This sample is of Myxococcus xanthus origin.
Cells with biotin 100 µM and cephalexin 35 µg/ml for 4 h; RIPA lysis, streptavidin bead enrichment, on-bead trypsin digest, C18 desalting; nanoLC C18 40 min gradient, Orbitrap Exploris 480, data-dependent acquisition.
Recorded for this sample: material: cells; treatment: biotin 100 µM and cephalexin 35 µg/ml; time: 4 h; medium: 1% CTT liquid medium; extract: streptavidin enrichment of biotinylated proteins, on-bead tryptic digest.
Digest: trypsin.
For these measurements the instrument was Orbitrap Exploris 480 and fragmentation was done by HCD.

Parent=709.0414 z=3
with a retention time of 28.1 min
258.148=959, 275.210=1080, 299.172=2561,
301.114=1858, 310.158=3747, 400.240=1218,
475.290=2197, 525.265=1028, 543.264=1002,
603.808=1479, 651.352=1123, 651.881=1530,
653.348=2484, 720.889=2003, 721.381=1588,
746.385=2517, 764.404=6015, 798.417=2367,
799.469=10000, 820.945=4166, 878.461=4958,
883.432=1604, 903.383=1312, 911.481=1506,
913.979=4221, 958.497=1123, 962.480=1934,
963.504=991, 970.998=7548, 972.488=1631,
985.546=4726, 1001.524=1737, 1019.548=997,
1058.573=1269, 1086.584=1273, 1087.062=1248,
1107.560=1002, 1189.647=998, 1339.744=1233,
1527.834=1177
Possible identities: {"ALNADLSTK[Biotin]WPNIAEKK": "probable"}
Mods: biotinylation on K9; Monoisotopic mass: 2124.1038 Da; Cleavages seen: 10 of 16; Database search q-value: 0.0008; Precursor neutral mass: 2124.102 Da
Fragment assignments: 258.148 int EK, 275.210 y2, 299.172 b3, 301.114 int NAD, 400.240 y7++, 475.290 y4, 525.265 int PNIAE, 543.264 int STK[Biotin], 720.889 y10++, 764.404 y11++, 799.469 y7, 820.945 y12++, 878.461 y13++, 913.979 y14++, 962.480 y15-NH3++, 970.998 y15++, 985.546 y8